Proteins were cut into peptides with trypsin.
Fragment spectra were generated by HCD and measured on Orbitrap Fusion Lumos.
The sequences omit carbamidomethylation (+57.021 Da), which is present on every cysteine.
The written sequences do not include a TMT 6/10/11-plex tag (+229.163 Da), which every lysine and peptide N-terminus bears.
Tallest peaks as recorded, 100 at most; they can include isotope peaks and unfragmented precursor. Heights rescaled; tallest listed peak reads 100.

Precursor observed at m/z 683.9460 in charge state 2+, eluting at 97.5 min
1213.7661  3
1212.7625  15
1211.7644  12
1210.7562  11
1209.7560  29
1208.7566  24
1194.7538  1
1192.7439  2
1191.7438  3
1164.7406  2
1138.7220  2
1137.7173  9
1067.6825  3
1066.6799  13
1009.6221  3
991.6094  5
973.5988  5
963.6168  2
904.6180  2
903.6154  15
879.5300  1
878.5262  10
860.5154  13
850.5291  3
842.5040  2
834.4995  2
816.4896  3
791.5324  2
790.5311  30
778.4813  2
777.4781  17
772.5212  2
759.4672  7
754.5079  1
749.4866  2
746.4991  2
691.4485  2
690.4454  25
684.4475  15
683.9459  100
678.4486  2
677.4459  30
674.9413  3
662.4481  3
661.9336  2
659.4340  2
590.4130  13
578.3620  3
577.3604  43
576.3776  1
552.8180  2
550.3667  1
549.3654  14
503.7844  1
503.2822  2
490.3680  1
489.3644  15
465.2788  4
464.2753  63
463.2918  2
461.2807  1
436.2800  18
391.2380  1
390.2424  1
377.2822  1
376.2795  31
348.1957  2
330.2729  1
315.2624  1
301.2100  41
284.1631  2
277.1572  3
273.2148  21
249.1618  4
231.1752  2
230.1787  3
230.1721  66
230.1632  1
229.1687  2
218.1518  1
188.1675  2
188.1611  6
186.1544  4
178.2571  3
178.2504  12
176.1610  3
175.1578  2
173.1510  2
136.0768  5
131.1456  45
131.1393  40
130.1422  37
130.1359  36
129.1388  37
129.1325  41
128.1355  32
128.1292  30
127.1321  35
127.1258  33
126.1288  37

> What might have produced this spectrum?
- AYILSTLK, probability 0.99

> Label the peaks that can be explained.
  126.1288 tag reporter
  127.1258 tag reporter
  127.1321 tag reporter
  128.1292 tag reporter
  128.1355 tag reporter
  129.1325 tag reporter
  129.1388 tag reporter
  130.1359 tag reporter
  130.1422 tag reporter
  131.1393 tag reporter
  131.1456 tag reporter
  136.0768 imm(Y)
  230.1721 tag ion
  231.1752 tag ion isotope
  249.1618 int(YI-CO)
  273.2148 a1
  277.1572 int(YI)
  301.2100 b1
  376.2795 y1
  377.2822 y1 isotope
  390.2424 int(YIL)
  436.2800 a2
  464.2753 b2
  465.2788 b2 isotope
  489.3644 y2
  490.3680 y2 isotope
  549.3654 a3
  550.3667 a3 isotope
  577.3604 b3
  578.3620 b3 isotope
  590.4130 y3
  659.4340 y4-H2O
  662.4481 a4
  674.9413 p-H2O^2
  677.4459 y4
  678.4486 y4 isotope
  683.9459 p^2
  684.4475 p^2 isotope
  690.4454 b4
  691.4485 b4 isotope
  749.4866 a5
  759.4672 b5-H2O
  772.5212 y5-H2O
  777.4781 b5
  778.4813 b5 isotope
  790.5311 y5
  791.5324 y5 isotope
  850.5291 a6
  860.5154 b6-H2O
  878.5262 b6
  879.5300 b6 isotope
  903.6154 y6
  904.6180 y6 isotope
  963.6168 a7
  973.5988 b7-H2O
  991.6094 b7
  1066.6799 y7
  1067.6825 y7 isotope

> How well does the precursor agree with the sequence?
By calculation the m/z is 683.9391, which means an error of +10.0 ppm.